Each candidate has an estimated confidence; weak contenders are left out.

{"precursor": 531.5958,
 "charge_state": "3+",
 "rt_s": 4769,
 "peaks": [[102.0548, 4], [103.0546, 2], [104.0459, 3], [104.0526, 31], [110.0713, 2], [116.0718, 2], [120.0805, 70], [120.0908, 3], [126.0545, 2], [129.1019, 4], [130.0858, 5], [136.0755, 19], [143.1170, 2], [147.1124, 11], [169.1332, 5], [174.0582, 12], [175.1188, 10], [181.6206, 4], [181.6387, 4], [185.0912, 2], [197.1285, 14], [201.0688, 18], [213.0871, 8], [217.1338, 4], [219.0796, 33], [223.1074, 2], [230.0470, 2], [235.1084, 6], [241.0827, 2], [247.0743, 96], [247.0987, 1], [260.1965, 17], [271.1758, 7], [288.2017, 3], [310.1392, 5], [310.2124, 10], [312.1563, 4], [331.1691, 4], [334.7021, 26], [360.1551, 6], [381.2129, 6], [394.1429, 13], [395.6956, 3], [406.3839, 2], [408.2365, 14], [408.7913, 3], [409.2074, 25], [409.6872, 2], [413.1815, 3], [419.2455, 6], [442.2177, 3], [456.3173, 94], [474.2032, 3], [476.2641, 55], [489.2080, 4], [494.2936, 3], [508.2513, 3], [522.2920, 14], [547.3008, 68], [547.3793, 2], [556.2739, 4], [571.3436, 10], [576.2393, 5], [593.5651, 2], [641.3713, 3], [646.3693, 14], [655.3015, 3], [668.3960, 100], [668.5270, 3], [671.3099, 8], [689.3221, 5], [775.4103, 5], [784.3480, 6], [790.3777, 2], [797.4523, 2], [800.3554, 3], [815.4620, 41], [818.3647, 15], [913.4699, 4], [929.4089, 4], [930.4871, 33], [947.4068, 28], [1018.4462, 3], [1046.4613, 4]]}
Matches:
- YSTHSLEEVAGMIR: 99%
Modified residues: none
Molecular formula: C68H109N19O23S
Error: -0.5 ppm
Intensity explained: 27%
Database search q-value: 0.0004
Precursor neutral mass: 1591.766 Da
Matched peaks: 547.3008 y5; 476.2641 y4; 104.0526 imm M; 947.4068 b8; 136.0755 imm Y; 818.3647 b7; 646.3693 y6; 175.1188 y1; 671.3099 b6-H2O; 271.1758 y2-NH3; 419.2455 y3; 576.2393 b5; 689.3221 b6; 775.4103 y7; 489.2080 b4; 102.0548 imm E; 288.2017 y2; 474.2032 b8²⁺; 800.3554 b7-H2O; 110.0713 imm H; 409.6872 b7²⁺; 223.1074 a2
Apparently also in the isolation window: MDFPDPVIK/2 at m/z 531.27, with 147.1124 y1; 247.0743 b2; 260.1965 y2; 394.1429 b3; 456.3173 y4; 571.3436 y5; 668.3960 y6; 815.4620 y7; 930.4871 y8

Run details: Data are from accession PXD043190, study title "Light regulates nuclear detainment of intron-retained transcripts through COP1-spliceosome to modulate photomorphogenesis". Taxon: Arabidopsis thaliana. Conditions of this sample: genotype: DCS3 overexpression (HA tag); treatment: immunoprecipitation bait DCS3 (HA tag). The digestion used trypsin. The measurements used Orbitrap Fusion as the mass spectrometer and HCD for fragmentation.